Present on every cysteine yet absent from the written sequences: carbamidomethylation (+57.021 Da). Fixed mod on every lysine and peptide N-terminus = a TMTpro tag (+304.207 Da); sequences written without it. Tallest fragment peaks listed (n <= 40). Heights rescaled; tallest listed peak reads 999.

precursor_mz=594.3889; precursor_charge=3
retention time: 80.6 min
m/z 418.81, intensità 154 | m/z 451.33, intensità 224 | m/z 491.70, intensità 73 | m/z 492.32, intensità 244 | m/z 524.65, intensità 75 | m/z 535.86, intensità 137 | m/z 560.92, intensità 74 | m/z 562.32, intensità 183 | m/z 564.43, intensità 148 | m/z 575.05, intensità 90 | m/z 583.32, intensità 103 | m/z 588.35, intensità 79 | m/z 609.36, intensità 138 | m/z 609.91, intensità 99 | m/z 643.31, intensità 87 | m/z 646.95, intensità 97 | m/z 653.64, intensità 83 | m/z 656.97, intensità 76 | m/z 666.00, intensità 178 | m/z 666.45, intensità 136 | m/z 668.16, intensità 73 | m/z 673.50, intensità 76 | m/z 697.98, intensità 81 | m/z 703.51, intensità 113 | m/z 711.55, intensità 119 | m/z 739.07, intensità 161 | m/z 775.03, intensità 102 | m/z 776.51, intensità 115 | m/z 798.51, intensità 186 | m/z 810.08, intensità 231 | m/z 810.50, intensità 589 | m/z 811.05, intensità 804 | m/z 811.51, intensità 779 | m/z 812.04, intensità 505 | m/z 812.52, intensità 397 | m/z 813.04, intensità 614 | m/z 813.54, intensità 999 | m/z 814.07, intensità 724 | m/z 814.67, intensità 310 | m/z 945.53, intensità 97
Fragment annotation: 418.81: b2 2+, 451.33: y1, 492.32: b3 2+, 535.86: b4 2+, 564.43: y2, 588.35: parent-H2O 3+, 609.36: b5 2+, 656.97: b6-H2O 2+, 666.00: b6 2+, 711.55: y3, 798.51: y4, 945.53: y5
Call: KVFSFLK
Match confidence: 0.90
Also possible: none in contention
Molecular formula: C68[13C]21H144N12[15N]6O18; Matched intensity: 19%; Cleavages seen: 5 of 6; Termini: one end was not made by the enzyme

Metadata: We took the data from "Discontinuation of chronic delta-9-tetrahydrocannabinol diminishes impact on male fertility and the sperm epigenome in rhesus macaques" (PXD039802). Species of origin: Macaca mulatta. Experimental condition: run type: fraction series; material: seminal fluid; mixed conditions: pre-THC, moderate THC, heavy THC and post-discontinuation samples plus pooled reference. Proteins were subjected to digestion with trypsin. Instrument for these spectra: Orbitrap Fusion. Expect fragment mass errors of up to 0.5 m/z.